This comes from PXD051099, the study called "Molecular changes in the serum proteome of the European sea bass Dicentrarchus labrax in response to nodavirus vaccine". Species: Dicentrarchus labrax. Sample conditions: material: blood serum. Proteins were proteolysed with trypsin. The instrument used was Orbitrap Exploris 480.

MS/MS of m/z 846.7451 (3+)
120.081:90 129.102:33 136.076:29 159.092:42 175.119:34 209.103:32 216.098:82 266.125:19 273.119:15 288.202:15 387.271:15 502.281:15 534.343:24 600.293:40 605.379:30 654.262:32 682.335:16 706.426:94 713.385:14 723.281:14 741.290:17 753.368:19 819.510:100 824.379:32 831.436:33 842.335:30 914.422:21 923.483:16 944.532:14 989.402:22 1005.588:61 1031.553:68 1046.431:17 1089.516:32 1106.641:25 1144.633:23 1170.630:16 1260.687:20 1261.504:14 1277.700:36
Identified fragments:
ion	m/z
y1 +R	175.119
y2 +L	288.202
y3 +V	387.271
y4 +F	534.343
y5 +A	605.379
y6 +T	706.426
y7 +L	819.510
y8 +W	1005.588
y9 +T	1106.641
y11 +GN	1277.700
b2 +HQ	266.125
b6	654.262
b7 +S	741.290
b8 +T	842.335
b9 +F	989.402
b10 +G	1046.431
y11-NH3	1260.687
b7-H2O	723.281
internal NT	216.098
internal GNT	273.119
imm. F	120.081
imm. Y	136.076
imm. W	159.092
Top candidate: HQN(-nh3)GAYSTFGSGAGNTWLTAFVLR (70%)